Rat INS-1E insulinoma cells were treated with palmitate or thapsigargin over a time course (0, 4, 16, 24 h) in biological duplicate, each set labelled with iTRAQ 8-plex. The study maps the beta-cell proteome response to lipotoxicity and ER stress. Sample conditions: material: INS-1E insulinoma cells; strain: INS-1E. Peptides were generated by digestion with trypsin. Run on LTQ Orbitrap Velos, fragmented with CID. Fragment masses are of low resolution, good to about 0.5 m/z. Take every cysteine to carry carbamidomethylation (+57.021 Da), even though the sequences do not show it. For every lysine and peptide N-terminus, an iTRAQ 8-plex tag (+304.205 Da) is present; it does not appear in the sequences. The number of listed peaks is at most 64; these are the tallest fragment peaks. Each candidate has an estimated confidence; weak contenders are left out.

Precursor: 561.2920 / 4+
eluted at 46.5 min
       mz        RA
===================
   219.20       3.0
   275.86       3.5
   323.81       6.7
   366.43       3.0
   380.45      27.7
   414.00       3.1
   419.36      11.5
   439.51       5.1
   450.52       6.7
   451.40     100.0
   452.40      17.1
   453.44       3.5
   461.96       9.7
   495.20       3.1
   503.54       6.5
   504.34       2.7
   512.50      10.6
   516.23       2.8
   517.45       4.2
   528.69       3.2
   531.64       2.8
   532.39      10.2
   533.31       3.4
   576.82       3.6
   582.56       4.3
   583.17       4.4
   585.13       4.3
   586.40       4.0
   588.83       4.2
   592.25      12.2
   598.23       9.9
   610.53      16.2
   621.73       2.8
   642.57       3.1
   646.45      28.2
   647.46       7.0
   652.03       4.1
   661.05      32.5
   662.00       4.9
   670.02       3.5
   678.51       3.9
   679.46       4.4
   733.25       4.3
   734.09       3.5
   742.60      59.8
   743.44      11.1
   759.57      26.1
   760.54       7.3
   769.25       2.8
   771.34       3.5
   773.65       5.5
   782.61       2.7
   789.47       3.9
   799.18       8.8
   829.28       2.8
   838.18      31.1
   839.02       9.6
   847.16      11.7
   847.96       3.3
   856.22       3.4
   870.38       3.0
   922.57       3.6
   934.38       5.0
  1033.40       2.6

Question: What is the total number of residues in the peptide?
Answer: Residue count: 13.

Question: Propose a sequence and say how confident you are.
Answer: NINIYTYDDM(ox)EVK (very high)

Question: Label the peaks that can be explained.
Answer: b4 2+ 380.45, b1 419.36, y1 451.40, y1 isotope 452.40, b5 2+ 461.96, b6 2+ 512.50, b2 532.39, b2 isotope 533.31, y7 2+ 610.53, b3 646.45, b3 isotope 647.46, y8 2+ 661.05, y3 679.46, y9 2+ 742.60, b4 759.57, b4 isotope 760.54, y10 2+ 799.18, b11-H2O 2+ 838.18, b11 2+ or y11-H2O 2+ 847.16, b5 922.57

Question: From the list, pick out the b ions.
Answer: b1, b2, b3, b4, b5 and b6.

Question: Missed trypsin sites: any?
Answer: No missed sites.